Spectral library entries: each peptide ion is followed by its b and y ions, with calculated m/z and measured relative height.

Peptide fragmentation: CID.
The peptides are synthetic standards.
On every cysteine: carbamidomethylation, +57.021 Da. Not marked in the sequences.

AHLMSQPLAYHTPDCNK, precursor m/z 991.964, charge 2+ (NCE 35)
322.19 18 b3+
421.19 17 y3+
453.23 10 b4+
536.21 2 y4+
540.26 7 b5+
633.27 52 y5+
658.31 2 y11++
668.32 39 b6+
734.31 24 y6+
765.37 2 b7+
781.87 2 b14++
831.37 3 y14++
861.89 3 b15++
871.37 23 y7+
878.46 18 b8+
887.92 44 y15++
918.91 17 b16++
949.49 28 b9+
956.45 11 y16++
1034.44 30 y8+
1105.47 19 y9+
1112.56 29 b10+
1218.56 4 y10+
1249.61 24 b11+
1315.61 100 y11+
1350.66 44 b12+
1443.67 6 y12+
1530.70 20 y13+
1562.74 17 b14+
1661.74 15 y14+
1722.77 2 b15+
1774.83 5 y15+

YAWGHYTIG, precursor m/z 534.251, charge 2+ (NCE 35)
189.12 15 y2+
235.11 24 b2+
417.20 33 y7++
421.19 7 b3+
440.19 22 b7++
452.72 4 y8++
453.23 5 y4+
478.21 4 b4+
496.73 100 b8++
590.29 2 y5+
615.27 7 b5+
647.31 16 y6+
778.33 11 b6+
833.39 64 y7+
879.38 67 b7+
904.43 5 y8+
992.46 2 b8+

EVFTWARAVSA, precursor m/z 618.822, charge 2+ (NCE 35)
177.09 9 y2+
229.12 4 b2+
276.16 3 y3+
347.19 3 y4+
376.19 4 b3+
431.23 2 y8++
445.73 3 b7++
477.23 7 b4+
481.25 12 b8++
503.29 13 y5+
504.77 11 y9++
530.78 64 b9++
554.30 8 y10++
574.33 79 y6+
663.31 8 b5+
734.35 6 b6+
760.41 15 y7+
861.46 12 y8+
890.45 9 b7+
961.49 23 b8+
1008.53 14 y9+
1060.56 100 b9+
1107.59 1 y10+

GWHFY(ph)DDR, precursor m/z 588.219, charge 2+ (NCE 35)
175.12 5 y1+
244.11 1 b2+
290.15 39 y2+
381.17 14 b3+
405.17 1 y3+
466.67 100 y6++
528.24 5 b4+
559.71 8 y7++
648.20 13 y4+
771.27 2 b5+
795.27 39 y5+
886.29 49 b6+
932.33 7 y6+
1001.32 8 b7+